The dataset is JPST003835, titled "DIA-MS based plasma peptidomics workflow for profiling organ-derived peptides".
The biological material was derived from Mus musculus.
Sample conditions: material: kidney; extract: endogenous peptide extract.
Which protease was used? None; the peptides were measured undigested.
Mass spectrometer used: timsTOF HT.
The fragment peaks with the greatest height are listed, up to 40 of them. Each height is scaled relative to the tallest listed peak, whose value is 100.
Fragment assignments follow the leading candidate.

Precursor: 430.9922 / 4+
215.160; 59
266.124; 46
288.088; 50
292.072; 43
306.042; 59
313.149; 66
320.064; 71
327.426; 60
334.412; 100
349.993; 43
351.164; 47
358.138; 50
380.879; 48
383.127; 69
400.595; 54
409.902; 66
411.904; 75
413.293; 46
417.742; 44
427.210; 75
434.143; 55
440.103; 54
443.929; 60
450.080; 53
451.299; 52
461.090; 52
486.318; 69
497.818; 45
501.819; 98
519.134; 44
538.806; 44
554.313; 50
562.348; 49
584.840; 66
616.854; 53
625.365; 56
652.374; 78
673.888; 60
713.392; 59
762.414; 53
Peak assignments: {"652.374": "y6", "625.365": "y11++", "673.888": "y12++", "616.854": "y11-NH3++"}
Match: WTSPQVIKETHKPLG (confidence 60%)